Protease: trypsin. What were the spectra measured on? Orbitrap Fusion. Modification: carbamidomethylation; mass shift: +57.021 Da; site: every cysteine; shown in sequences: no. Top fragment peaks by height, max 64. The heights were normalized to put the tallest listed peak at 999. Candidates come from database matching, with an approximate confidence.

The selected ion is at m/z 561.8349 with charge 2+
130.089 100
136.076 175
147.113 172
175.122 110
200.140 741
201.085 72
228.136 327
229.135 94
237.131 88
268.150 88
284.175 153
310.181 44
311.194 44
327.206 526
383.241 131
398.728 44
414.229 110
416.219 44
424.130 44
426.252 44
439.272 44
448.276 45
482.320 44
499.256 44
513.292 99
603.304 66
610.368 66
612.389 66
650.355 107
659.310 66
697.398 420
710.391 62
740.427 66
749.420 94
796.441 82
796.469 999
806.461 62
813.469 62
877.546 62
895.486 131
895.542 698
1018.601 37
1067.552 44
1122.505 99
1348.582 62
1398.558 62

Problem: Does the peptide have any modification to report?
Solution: No modification to report.

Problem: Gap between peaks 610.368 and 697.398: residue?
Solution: The difference is 87.030, which corresponds to serine (S), residue mass 87.032.

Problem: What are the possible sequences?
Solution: NLVVSQVVHK
Estimated probability: 0.99

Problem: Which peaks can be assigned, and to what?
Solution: 796.47 [y7], 200.14 [a2], 895.54 [y8], 327.21 [b3], 697.40 [y6], 228.14 [b2], 147.11 [y1], 284.18 [y2], 383.24 [y3], 610.37 [y5], 740.43 [b7], 448.28 [y8^2+], 310.18 [b3-17], 439.27 [y8-18^2+]

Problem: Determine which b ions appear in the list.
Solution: b2, b3 and b7.